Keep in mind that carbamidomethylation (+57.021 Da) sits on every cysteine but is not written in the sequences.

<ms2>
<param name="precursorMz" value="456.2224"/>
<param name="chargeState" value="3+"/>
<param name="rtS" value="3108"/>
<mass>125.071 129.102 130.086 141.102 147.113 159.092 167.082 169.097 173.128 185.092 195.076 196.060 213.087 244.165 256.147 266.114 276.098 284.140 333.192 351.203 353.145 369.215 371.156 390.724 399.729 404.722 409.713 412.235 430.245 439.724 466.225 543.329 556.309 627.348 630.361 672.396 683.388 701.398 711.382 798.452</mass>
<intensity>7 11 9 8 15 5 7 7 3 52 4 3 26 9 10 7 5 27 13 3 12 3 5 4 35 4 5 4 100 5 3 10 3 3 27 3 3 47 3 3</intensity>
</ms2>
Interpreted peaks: y1 at 147.113, y1-H2O at 129.102, y1-NH3 at 130.086, b2-H2O at 125.071
Top hit: AAAEM(ox)LVHSYMK
Assignment confidence: possible
Runners-up: AAAEMLVHSYM(ox)K - unlikely
Measured neutral mass: 1365.645 Da

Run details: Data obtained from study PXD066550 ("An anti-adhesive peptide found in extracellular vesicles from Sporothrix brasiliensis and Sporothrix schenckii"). The sample material stems from Sporothrix sp. Digest: trypsin. Instrument: Orbitrap Exploris 480, HCD.